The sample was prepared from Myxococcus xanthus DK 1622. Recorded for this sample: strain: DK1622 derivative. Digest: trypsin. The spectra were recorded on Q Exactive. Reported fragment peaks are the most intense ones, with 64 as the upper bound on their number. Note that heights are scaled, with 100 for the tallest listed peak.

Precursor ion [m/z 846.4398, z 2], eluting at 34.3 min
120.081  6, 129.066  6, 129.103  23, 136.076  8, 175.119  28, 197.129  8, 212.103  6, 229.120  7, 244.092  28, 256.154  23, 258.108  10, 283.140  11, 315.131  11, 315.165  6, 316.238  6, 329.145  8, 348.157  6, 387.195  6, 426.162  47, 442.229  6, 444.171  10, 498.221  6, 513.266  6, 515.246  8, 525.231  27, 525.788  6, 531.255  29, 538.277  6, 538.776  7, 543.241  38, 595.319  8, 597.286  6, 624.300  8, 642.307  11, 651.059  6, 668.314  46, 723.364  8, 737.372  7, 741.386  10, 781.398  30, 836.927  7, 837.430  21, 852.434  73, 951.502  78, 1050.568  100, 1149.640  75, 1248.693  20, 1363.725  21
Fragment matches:
m/z 175.119: y(1) +R
m/z 387.195: y(3) +PD
m/z 531.255: y(5) +SG
m/z 668.314: y(6) +H
m/z 781.398: y(7) +I
m/z 852.434: y(8) +A
m/z 951.502: y(9) +V
m/z 1050.568: y(10) +V
m/z 525.788: y(10)++
m/z 1149.640: y(11) +V
m/z 1248.693: y(12) +V
m/z 1363.725: y(13) +D
m/z 258.108: b(3) +EAG
m/z 329.145: b(4) +A
m/z 444.171: b(5) +D
m/z 543.241: b(6) +V
m/z 642.307: b(7) +V
m/z 741.386: b(8) +V
m/z 426.162: b(5)-H2O
m/z 525.231: b(6)-H2O
m/z 624.300: b(7)-H2O
m/z 723.364: b(8)-H2O
m/z 515.246: a(6)
m/z 837.430: prec-H2O++
m/z 129.066: int. AG
m/z 244.092: int. GAD
m/z 315.131: int. AGAD
Suggested sequence: EAGADVVVVAIHSGPDR [very strong, 99%]
Modifications: none | Theoretical neutral mass: 1690.8638 Da | Intensity explained: 82% | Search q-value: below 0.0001 | Protein: 2',3'-cyclic-nucleotide 2'-phosphodiesterase (MXAN_6266, Q1CYX8) | Neutral mass: 1690.865 Da